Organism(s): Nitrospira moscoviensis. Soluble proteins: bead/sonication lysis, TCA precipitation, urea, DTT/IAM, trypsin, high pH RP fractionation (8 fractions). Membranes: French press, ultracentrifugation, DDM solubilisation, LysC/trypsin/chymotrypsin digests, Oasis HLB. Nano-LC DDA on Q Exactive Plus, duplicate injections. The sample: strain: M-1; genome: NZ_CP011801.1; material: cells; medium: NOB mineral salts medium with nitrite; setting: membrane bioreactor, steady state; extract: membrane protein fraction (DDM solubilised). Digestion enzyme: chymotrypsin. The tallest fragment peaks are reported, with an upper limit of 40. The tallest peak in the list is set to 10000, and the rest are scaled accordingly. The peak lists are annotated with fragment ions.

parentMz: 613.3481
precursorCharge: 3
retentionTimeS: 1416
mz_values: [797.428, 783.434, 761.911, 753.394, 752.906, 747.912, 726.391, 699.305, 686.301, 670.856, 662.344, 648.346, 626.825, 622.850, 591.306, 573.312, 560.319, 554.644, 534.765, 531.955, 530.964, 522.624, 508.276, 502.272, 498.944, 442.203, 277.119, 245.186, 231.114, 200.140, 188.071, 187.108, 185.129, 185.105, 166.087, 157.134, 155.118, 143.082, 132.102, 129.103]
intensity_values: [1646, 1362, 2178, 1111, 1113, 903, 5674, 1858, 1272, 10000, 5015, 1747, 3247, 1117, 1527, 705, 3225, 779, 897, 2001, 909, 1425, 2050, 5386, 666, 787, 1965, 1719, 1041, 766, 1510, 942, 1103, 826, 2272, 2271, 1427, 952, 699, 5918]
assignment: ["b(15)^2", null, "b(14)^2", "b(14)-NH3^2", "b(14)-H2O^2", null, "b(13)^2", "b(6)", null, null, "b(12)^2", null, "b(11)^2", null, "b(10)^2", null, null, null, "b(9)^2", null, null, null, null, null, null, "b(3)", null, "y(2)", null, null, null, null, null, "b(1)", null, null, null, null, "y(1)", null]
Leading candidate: [Formyl]-RQEAADRNVIAAKAALL 0.75
Precursor neutral mass: 1837.022 Da